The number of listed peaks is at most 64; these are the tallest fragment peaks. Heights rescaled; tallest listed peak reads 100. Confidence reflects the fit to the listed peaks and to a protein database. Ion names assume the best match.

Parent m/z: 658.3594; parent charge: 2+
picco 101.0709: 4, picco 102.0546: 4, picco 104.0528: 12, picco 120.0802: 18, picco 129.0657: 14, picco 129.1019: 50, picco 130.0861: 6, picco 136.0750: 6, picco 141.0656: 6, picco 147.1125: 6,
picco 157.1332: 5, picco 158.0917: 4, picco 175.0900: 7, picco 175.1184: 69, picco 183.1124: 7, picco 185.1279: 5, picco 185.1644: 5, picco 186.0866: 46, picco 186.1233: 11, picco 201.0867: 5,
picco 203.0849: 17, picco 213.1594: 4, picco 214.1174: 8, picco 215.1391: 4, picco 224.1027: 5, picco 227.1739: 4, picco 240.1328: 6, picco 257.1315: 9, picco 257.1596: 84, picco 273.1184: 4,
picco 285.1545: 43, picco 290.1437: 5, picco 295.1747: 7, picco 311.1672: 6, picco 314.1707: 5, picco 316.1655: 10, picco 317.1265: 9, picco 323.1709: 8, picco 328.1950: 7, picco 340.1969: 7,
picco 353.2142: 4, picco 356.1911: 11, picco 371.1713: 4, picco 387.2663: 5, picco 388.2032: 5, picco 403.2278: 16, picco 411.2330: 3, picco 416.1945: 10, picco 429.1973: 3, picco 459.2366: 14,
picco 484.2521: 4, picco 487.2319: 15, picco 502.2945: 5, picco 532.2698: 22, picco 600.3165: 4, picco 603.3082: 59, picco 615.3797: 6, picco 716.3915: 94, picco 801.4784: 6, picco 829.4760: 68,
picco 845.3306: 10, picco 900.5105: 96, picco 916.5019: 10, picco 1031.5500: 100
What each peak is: a2 (101.0709) | immonium E (102.0546) | immonium M (104.0528) | b2 (129.0657) | internal AI-CO (157.1332) | a3 (158.0917) | internal MA-CO (175.0900) | y1 (175.1184) | internal AI (185.1279) | b3 (186.0866) | internal AE (201.0867) | internal MA (203.0849) | internal GGV (214.1174) | internal IL (227.1739) | a4 (257.1596) | y2-NH3 (273.1184) | b4 (285.1545) | y2 (290.1437) | internal LAE (314.1707) | internal MAI (316.1655) | y3 (403.2278) | b5 (416.1945) | internal AELD (429.1973) | a6 (459.2366) | b6 (487.2319) | y4 (532.2698) | b7 (600.3165) | y5 (603.3082) | y6 (716.3915) | y7 (829.4760) | y8 (900.5105) | y9 (1031.5500)
First choice: AGGVMAILAELDR
Certainty: fairly high, 90%
Modified residues: none; Chemical formula: C56H98N16O18S; Intensity explained: 77%; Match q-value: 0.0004; Measured neutral mass: 1314.704 Da; Order not fixed by the main ion series: A1-G2

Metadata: The enzyme used for digestion was trypsin. Source instrument: Q Exactive. Processing: isotope clusters collapsed and converted to charge 1; other peaks left as measured.